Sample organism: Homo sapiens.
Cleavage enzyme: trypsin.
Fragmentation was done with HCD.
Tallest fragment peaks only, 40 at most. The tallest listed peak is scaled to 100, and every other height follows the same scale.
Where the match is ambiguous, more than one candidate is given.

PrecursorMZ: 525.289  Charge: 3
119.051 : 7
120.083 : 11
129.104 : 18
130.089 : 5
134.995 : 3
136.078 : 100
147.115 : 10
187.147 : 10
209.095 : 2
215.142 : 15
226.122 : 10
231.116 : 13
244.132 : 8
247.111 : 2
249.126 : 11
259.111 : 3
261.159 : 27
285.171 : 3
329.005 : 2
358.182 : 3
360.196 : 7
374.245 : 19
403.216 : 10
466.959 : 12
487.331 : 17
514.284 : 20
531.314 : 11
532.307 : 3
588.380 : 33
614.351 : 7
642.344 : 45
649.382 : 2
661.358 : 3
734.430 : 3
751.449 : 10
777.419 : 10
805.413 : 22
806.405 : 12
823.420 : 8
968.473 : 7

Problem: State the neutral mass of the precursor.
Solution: The calculation (m/z − 1.00728) × 3 returns 1572.845 Da.

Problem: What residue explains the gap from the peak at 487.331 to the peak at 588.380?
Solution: The match is threonine (T): gap 101.049, residue mass 101.048.

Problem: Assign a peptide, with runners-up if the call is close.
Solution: EFVRQYYTLLNK
ID confidence: near certain

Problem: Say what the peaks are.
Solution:
ion	m/z
imm. F	120.083
y1-H2O	129.104
y1-NH3	130.089
imm. Y	136.078
y1	147.115
internal TL-CO	187.147
internal TL	215.142
y2-NH3	244.132
a2	249.126
b2-H2O	259.111
y2	261.159
internal RQ	285.171
b3-H2O	358.182
y3	374.245
y4	487.331
b4-H2O	514.284
internal FVRQ	531.314
y5	588.380
b5-H2O	642.344
y10^2	649.382
y6	751.449
b6-H2O	805.413
b6	823.420
b7-H2O	968.473

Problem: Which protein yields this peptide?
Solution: Ras GTPase-activating protein-binding protein 2 (G3BP2, Q9UN86), residues 14 to 25.

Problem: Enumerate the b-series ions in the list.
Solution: b6.

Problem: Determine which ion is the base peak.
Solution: m/z: 136.078 | Ion: imm. Y | Description: the immonium ion of tyrosine

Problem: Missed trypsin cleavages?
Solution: Missed cleavages: 1; C-terminal to R4.